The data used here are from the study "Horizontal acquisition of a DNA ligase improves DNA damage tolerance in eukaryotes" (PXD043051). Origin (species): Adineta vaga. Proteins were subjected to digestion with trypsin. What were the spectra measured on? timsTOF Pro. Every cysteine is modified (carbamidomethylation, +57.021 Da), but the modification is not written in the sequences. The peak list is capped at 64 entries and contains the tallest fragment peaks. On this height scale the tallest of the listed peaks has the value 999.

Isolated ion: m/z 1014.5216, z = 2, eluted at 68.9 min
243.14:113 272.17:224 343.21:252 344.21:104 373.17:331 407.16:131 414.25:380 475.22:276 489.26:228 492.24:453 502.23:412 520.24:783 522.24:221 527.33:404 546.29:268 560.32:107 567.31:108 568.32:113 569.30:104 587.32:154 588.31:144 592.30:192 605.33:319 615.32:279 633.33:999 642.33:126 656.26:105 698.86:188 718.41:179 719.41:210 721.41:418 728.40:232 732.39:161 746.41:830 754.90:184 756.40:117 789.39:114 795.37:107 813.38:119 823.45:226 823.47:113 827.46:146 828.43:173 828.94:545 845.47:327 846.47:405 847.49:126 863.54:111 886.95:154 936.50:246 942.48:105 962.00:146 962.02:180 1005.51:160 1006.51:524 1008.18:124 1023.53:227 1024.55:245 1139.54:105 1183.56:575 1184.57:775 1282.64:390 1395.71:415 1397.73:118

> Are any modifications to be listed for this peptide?
None to report.

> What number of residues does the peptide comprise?
Length: 19 residues.

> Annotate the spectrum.
m/z 272.17: y(2) +PR
m/z 343.21: y(3) +A
m/z 414.25: y(4) +A
m/z 527.33: y(5) +I
m/z 721.41: y(7) +GH
m/z 936.50: y(9) +NT
m/z 1023.53: y(10) +S
m/z 1183.56: y(11) +C
m/z 1282.64: y(12) +V
m/z 1395.71: y(13) +L
m/z 754.90: y(14)^2 +L
m/z 828.43: y(15)^2 +F
m/z 942.48: y(17)^2 +ID
m/z 373.17: b(4)
m/z 520.24: b(5) +F
m/z 633.33: b(6) +L
m/z 746.41: b(7) +L
m/z 845.47: b(8) +V
m/z 1005.51: b(9) +C
m/z 1006.51: y(10)-17
m/z 962.00: y(18)-18^2
m/z 502.23: b(5)-18
m/z 615.32: b(6)-18
m/z 728.40: b(7)-18
m/z 827.46: b(8)-18
m/z 492.24: a(5)
m/z 605.33: a(6)
m/z 718.41: a(7)
m/z 1184.57: y(11) 13C

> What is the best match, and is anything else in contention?
SGIDFLLVCSNTGHIAAPR
Conf.: 99%

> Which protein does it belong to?
HMG box domain-containing protein (JYZ213_LOCUS904, A0A813MWQ3, Adineta steineri), residues 79 to 97; it is shared, with other genes numbering 4.

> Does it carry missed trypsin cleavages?
Zero missed sites.